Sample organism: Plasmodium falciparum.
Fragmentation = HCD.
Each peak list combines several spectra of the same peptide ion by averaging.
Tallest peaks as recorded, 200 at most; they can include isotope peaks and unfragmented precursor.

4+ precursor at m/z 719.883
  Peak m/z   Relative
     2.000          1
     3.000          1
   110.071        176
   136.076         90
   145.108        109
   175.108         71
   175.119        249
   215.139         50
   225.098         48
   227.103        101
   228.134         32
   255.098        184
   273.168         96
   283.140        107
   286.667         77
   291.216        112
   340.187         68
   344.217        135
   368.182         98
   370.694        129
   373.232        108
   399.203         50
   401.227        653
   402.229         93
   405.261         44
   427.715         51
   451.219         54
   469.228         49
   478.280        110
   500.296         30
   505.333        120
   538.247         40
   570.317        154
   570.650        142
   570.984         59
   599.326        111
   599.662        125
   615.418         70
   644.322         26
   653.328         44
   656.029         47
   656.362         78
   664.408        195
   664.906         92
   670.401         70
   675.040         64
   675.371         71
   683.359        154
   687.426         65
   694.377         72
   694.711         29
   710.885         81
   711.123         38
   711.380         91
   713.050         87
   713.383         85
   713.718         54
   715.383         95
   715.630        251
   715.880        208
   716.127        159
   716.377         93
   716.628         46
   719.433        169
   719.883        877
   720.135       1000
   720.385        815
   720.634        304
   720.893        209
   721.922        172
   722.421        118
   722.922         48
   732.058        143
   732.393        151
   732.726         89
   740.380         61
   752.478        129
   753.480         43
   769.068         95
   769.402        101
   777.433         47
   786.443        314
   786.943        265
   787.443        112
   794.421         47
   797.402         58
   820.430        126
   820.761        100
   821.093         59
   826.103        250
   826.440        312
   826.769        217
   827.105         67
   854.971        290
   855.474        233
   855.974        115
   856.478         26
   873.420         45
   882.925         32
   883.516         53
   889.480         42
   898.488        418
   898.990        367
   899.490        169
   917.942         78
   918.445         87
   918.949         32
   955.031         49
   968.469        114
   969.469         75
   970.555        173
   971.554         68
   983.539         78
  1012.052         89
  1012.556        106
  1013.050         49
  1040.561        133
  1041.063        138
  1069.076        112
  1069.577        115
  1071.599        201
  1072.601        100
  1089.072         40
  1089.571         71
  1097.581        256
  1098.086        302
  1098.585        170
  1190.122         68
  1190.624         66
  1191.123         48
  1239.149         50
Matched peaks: immonium H = 110.07; intact tag = 145.11; y1 = 175.12; internal-TL = 215.14; internal-SH = 225.10; internal-GGL = 228.13; b1 = 273.17; internal-PGQ = 283.14; y6²⁺ = 344.22; a3 = 373.23; b3 = 401.23; b3 13C = 402.23; y4-NH3 = 500.30; y15³⁺ = 570.32; y15³⁺ 13C = 570.65; y15³⁺ 13C2 = 570.98; y16³⁺ = 599.33; y16³⁺ 13C = 599.66; b14-H2O²⁺ = 644.32; b14²⁺ = 653.33; y18³⁺ = 656.03; y18³⁺ 13C = 656.36; y12²⁺ = 664.41; y12²⁺ 13C = 664.91; y6-NH3 = 670.40; y19³⁺ = 675.04; y19³⁺ 13C = 675.37; b6 = 683.36; y6 = 687.43; y21³⁺ = 713.05; y21³⁺ 13C = 713.38; y21³⁺ 13C2 = 713.72; precursor-H2O⁴⁺ = 715.38; precursor-NH3⁴⁺ = 715.63; precursor-NH3⁴⁺ 13C = 715.88; precursor-NH3⁴⁺ 13C2 = 716.13; precursor-NH3⁴⁺ 13C3 = 716.38; precursor⁴⁺ = 719.88; precursor⁴⁺ 13C = 720.14; precursor⁴⁺ 13C2 = 720.39; precursor⁴⁺ 13C3 = 720.63; y13²⁺ = 721.92; y13²⁺ 13C = 722.42; y13²⁺ 13C2 = 722.92; y22³⁺ = 732.06; y22³⁺ 13C = 732.39; y22³⁺ 13C2 = 732.73; b7 = 740.38; a8 = 769.40; y14-H2O²⁺ = 777.43; y14²⁺ = 786.44; y14²⁺ 13C = 786.94; y14²⁺ 13C2 = 787.44; b8 = 797.40; y25³⁺ = 826.10; y25³⁺ 13C = 826.44; y25³⁺ 13C2 = 826.77; y25³⁺ 13C3 = 827.11; y15²⁺ = 854.97; y15²⁺ 13C = 855.47; y15²⁺ 13C2 = 855.97; y15²⁺ 13C3 = 856.48; b18-H2O²⁺ = 873.42; y16-H2O²⁺ = 889.48; y16²⁺ = 898.49; y16²⁺ 13C = 898.99; y16²⁺ 13C2 = 899.49; b19²⁺ = 917.94; b19²⁺ 13C = 918.45; b19²⁺ 13C2 = 918.95; y17²⁺ = 955.03; b11 = 968.47; b11 13C = 969.47; y18²⁺ = 983.54; y19²⁺ = 1012.05; y19²⁺ 13C = 1012.56; y19²⁺ 13C2 = 1013.05; y20²⁺ = 1040.56; y20²⁺ 13C = 1041.06; y21²⁺ = 1069.08; y21²⁺ 13C = 1069.58; y22-NH3²⁺ = 1089.07; y22-NH3²⁺ 13C = 1089.57; y22²⁺ = 1097.58; y22²⁺ 13C = 1098.09; y22²⁺ 13C2 = 1098.59; y24²⁺ = 1190.12; y24²⁺ 13C = 1190.62; y24²⁺ 13C2 = 1191.12
Suggested sequence: (itraq4)-QGAPGQGGGGGLSHEDTLALLEGLVSRR (confidence 0.99)
PTMs: an iTRAQ 4-plex tag on the N-terminus
Matched intensity: 80%
Order taken from the database: G2-A3, G5-Q6, T17-A19, L20-E22, G23-R27